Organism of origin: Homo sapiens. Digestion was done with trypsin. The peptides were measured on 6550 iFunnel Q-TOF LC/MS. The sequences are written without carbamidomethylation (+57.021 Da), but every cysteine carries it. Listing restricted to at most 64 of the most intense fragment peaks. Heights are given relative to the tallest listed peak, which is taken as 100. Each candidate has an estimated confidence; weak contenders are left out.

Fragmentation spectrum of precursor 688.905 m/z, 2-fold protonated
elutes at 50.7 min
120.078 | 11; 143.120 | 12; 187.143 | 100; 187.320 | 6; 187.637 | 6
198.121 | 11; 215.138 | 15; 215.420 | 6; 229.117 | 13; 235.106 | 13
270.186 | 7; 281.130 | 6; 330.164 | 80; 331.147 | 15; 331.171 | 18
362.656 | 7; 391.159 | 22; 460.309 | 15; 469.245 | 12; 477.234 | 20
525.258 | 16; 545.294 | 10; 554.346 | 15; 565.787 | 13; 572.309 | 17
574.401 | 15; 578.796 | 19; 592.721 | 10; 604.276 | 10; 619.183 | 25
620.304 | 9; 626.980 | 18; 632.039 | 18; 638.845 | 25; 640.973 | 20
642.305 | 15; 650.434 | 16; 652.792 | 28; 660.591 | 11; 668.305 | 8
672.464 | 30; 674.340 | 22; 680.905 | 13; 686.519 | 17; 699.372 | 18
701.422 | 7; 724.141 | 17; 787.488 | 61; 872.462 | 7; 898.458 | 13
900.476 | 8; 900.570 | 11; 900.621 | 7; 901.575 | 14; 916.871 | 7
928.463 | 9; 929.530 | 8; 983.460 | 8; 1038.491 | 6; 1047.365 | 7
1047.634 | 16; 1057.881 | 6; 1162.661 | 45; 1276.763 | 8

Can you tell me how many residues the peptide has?
The peptide is 12 residues long.

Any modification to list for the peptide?
Negative.

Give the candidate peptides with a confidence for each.
TLDFIDVLLLSK, 99%

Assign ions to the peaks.
120.078 → immonium F
187.143 → a2+
215.138 → b2+
330.164 → b3+
460.309 → y4+
477.234 → b4+
572.309 → b5-H2O+
672.464 → y6+
787.488 → y7+
900.570 → y8+
1047.634 → y9+
1162.661 → y10+

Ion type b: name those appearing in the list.
b2, b3 and b4.

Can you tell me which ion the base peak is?
The peak at m/z 187.143 belongs to a2+, i.e. the first 2 residues (TL), charge 1+, minus CO.